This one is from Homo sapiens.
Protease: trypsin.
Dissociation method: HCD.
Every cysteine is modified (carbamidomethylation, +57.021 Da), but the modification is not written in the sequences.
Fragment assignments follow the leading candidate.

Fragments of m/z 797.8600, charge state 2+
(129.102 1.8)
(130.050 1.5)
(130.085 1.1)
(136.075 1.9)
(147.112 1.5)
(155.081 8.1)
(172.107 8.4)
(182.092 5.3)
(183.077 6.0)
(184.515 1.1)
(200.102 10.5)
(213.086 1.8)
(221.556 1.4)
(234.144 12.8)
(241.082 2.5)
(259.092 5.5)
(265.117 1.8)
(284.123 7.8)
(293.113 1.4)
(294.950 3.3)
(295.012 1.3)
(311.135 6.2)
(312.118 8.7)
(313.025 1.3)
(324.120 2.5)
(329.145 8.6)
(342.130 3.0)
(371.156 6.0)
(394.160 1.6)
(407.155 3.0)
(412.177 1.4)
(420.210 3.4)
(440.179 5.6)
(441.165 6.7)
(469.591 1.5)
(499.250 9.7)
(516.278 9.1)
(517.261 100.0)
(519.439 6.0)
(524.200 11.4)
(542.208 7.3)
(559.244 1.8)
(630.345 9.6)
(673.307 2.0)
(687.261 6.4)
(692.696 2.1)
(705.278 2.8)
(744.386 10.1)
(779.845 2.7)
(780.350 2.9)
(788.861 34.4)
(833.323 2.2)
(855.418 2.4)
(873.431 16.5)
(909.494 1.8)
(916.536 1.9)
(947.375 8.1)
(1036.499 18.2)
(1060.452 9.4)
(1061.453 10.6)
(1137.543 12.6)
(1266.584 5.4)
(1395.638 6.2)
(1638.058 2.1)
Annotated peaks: {"129.102": "y1-H2O", "130.085": "y1-NH3", "136.075": "Imm-Y", "147.112": "y1", "155.081": "int PG", "172.107": "a2", "182.092": "b2-H2O", "183.077": "b2-NH3", "200.102": "b2", "234.144": "y2", "241.082": "int EE-H2O", "259.092": "int EE", "265.117": "int TY", "284.123": "int PGQ(+0.98)", "293.113": "int YE", "311.135": "b3-H2O", "312.118": "b3-NH3", "329.145": "b3", "371.156": "int PGQ(+0.98)S", "394.160": "int ETY", "407.155": "int YEN", "420.210": "y4", "440.179": "b4-H2O", "441.165": "b4-NH3", "499.250": "y5-H2O", "517.261": "y5", "542.208": "b5-NH3", "630.345": "y6", "705.278": "b6-NH3", "744.386": "y7", "788.861": "prec-H2O^2+", "833.323": "b7-H2O", "855.418": "y8-H2O", "873.431": "y8", "947.375": "b8-H2O", "1036.499": "y9", "1060.452": "b9-H2O", "1061.453": "b9-NH3", "1137.543": "y10", "1266.584": "y11", "1395.638": "y12"}
Ranking: {"QAEETYENIPGQ(+0.98)SK": "99%"}
Modified residues: deamidation on Q12
Chemical formula: C67H103N17O28
Mass error: -6.5 ppm
Bond coverage: 11 of 13
Protein match: Importin-5 (IPO5, O00410)
Measured neutral mass: 1593.705 Da
Order not shown by the fragments: Q1-A2, G11-Q12